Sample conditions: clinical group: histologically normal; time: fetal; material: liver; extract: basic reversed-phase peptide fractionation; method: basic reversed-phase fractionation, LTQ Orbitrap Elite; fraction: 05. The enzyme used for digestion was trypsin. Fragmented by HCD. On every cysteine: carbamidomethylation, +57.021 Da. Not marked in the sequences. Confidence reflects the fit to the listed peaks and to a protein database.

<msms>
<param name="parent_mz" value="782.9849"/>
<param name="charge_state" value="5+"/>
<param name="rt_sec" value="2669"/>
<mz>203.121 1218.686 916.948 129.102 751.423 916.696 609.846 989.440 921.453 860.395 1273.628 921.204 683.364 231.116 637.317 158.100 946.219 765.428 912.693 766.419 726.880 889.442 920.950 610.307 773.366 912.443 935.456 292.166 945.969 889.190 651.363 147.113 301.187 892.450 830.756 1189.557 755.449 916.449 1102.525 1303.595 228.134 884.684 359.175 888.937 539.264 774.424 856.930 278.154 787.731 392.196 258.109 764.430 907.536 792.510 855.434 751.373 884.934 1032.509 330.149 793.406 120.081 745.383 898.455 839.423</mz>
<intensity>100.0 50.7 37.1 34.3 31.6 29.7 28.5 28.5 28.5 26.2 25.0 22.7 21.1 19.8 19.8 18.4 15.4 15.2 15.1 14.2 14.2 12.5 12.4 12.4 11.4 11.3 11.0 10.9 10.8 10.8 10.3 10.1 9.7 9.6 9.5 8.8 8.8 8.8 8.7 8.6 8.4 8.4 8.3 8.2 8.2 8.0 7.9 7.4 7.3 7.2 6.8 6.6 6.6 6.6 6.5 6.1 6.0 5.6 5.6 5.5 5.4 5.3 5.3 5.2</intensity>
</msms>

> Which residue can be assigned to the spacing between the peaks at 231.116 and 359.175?
The interval measures 128.059 and matches glutamine (Q), residue mass 128.059.

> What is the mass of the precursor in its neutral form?
3909.888 Da, found by subtracting 1.00728 from the m/z and multiplying the difference by 5.

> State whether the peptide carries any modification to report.
No, none to report.

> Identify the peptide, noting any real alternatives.
MVQEAEKYKAEDEKQRDKVSSKNSLESYAFNMK
Match probability: 99%

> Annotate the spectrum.
immonium F 120.08
y1-H2O+ 129.10
y1+ 147.11
a2+ 203.12
b2+ 231.12
y2+ 278.15
b3+ 359.18
y3+ 392.20
y4+ 539.26
y5+ 610.31
y6+ 773.37
y7+ 860.40
y24+++ 935.46
y8+ 989.44
y26+++ 1032.51
y9+ 1102.53
y10+ 1189.56
y11+ 1303.60

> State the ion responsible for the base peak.
The annotation at m/z 203.121 is a2+, which stands for the first 2 residues (MV), charge 1+, minus CO.

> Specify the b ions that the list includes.
b2 and b3.

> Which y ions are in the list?
y1, y2, y3, y4, y5, y6, y7, y8, y9, y10, y11, y24 and y26.